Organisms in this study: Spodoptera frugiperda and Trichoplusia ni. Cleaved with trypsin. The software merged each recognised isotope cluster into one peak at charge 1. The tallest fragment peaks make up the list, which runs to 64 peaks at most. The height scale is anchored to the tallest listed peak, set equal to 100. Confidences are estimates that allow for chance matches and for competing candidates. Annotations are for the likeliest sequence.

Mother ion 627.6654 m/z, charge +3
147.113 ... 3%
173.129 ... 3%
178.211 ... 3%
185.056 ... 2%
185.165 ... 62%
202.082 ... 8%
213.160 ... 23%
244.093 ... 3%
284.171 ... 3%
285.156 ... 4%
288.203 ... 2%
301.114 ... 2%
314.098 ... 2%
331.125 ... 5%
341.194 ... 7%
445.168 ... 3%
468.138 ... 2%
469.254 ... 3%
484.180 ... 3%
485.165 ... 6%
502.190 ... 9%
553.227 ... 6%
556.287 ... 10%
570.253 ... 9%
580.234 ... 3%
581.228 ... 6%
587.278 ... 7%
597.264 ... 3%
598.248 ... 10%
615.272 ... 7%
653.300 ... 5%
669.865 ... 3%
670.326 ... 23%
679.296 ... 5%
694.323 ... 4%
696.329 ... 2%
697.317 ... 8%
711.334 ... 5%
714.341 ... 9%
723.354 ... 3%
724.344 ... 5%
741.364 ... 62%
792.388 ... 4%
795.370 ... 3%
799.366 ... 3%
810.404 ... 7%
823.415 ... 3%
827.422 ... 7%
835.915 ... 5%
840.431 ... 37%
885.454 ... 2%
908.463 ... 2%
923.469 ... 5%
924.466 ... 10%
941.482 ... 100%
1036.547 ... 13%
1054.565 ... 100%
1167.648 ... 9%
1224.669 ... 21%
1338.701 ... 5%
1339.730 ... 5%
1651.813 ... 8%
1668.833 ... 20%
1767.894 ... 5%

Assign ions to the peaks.
147.113 [y1] | 185.165 [a2] | 202.082 [internal-SN] | 213.160 [b2] | 244.093 [internal-NE] | 284.171 [y2] | 285.156 [internal-NGI] | 301.114 [internal-ENG] | 331.125 [internal-SNE] | 341.194 [y3] | 445.168 [internal-SNEN] | 469.254 [y4] | 556.287 [y5] | 653.300 [y6-NH3] | 669.865 [y13++] | 670.326 [y6] | 696.329 [b7-H2O] | 697.317 [b7-NH3] | 714.341 [b7] | 723.354 [y7-H2O] | 724.344 [y7-NH3] | 741.364 [y7] | 810.404 [b8-NH3] | 827.422 [b8] | 840.431 [y8] | 941.482 [y9] | 1036.547 [y10-H2O] | 1054.565 [y10] | 1167.648 [y11] | 1224.669 [y12] | 1338.701 [y13] | 1651.813 [y16-NH3] | 1668.833 [y16] | 1767.894 [y17]

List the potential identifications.
IVSNENGIITVANSQGHK
Match confidence: very high, 99%
Alternatives: none found

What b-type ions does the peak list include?
b2, b7 and b8.

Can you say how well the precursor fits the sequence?
Calculation gives m/z 627.6657, hence an error of -0.4 ppm.

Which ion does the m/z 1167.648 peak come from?
m/z 1167.648 is assigned as y11, that is, the last 11 residues (IITVANSQGHK), charge 1+.